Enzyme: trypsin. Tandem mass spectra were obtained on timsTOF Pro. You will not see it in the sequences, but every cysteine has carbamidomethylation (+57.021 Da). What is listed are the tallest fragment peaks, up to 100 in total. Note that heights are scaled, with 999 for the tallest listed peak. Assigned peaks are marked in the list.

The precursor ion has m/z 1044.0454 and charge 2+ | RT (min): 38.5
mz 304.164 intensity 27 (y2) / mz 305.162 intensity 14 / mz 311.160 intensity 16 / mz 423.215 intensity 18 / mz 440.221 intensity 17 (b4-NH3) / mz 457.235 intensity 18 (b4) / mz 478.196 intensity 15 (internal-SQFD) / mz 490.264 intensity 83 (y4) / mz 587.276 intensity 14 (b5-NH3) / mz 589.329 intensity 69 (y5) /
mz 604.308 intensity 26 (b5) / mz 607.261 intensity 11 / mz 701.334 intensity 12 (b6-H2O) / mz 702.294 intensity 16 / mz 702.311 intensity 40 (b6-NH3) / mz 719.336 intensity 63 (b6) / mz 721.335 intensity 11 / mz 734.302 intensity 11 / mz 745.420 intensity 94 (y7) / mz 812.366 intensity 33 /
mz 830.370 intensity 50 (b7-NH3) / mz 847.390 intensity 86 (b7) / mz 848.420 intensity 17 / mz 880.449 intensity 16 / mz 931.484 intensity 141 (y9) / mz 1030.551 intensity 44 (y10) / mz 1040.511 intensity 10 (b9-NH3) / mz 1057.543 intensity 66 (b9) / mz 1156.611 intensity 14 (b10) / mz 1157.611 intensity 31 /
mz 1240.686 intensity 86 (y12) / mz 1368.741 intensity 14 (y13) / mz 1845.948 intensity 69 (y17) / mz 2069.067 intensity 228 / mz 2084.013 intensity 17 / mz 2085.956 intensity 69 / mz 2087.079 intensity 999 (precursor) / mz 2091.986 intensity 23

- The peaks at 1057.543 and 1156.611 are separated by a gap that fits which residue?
  Subtraction gives 99.068, which matches the residue mass of valine (V) (99.068).

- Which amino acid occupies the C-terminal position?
  Arginine (R)

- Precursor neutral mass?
  Computed: 2086.076 Da. Method: (m/z − 1.00728) × 2.

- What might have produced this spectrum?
  QISQFDQPIVGEGVVSVER (0.99)